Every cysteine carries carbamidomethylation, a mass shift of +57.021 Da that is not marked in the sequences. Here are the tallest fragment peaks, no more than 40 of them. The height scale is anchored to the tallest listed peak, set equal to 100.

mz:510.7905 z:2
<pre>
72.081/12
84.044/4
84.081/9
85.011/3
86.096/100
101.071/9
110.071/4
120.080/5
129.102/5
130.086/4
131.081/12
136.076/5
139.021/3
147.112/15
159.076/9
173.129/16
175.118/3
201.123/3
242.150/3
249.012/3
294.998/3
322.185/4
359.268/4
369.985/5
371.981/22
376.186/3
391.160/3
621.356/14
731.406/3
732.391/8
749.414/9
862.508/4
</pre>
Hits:
- ASLQFDLVK [0.99]
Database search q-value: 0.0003
From protein: Complement C1q tumor necrosis factor-related protein 5 (C1QTNF5, Q9BXJ0)
Protein positions: 162-170
Precursor neutral mass: 1019.566 Da
Annotated peaks: {"Imm-V": 72.081, "Imm-Q-17": 84.044, "Imm-K-17": 84.081, "Imm-L/I": 86.096, "Imm-Q": 101.071, "Imm-F": 120.080, "y1-18": 129.102, "y1-17": 130.086, "a2": 131.081, "y1": 147.112, "b2": 159.076, "int SL-28": 173.129, "int SL": 201.123, "int LQ": 242.150, "y3": 359.268, "int FDL": 376.186, "int QFD": 391.160, "y5": 621.356, "y6-18": 731.406, "y6-17": 732.391, "y6": 749.414, "y7": 862.508}

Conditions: The sample material stems from Homo sapiens. Human aortic valve leaflets from heart transplant donors (controls) and from patients with calcific aortic valve disease, the latter split into noncalcified and calcified regions, were profiled by extracellular matrix proteomics to study hyalectan remodelling. This dataset holds the guanidine hydrochloride (core matrisome) extracts. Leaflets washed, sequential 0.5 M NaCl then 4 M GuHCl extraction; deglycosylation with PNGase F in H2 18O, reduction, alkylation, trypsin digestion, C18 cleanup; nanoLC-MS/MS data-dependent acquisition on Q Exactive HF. Sample details: material: aortic valve leaflet; extract: 4 M guanidine hydrochloride extract (core matrisome), deglycosylated. Enzyme used for proteolysis: trypsin. How were the spectra acquired? On Q Exactive HF, using HCD.